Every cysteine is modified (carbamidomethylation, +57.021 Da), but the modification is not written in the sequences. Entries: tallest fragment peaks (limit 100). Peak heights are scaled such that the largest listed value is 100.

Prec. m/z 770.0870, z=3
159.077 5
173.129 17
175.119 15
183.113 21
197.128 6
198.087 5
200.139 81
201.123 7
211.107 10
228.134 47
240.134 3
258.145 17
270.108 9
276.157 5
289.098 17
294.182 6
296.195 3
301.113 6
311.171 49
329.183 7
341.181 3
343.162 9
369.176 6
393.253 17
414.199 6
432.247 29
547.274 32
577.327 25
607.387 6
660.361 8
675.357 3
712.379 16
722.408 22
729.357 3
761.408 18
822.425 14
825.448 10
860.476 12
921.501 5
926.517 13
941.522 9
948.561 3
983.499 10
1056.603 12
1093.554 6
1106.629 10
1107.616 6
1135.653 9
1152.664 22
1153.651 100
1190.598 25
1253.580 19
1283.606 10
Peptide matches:
1) NLTVGELNDAKPPVVTLN[Deamidated]GVEK (secure)
Modified residues: deamidation on N18; Elemental formula: C101H170N26O35; Calculated mass: 2307.2322 Da; Precursor error: +3.0 ppm; Share of listed intensity explained: 67%; Bond coverage: 11 of 21; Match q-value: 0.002
Annotated peaks: 1153.651 [y11] | 200.139 [a2] | 311.171 [b3-H2O] | 228.134 [b2] | 547.274 [y5] | 432.247 [y4] | 577.327 [y11++] | 183.113 [int TV-H2O] | 761.408 [y7] | 173.129 [int TV-CO] | 258.145 [y2-H2O] | 393.253 [int PPVV] | 1056.603 [y10] | 860.476 [y8] | 211.107 [b2-NH3] | 343.162 [int LND] | 660.361 [y6] | 329.183 [b3] | 201.123 [int TV] | 294.182 [int PPV] | 607.387 [int PPVVTL] | 197.128 [int PV] | 301.113 [int NDA] | 414.199 [int GELN] | 276.157 [y2] | 675.357 [b13++] | 296.195 [int PVV]

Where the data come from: The analysed material came from Arabidopsis thaliana. Liquid-grown seedling roots treated with NAA; DTSSP crosslinking, microsome solubilisation in CHAPS, anti-GFP magnetic bead co-IP; short SDS-PAGE, in-gel trypsin digestion; C18 nanoLC 60 min gradient, Q Exactive HF, top-12 HCD. Proteins were digested with trypsin.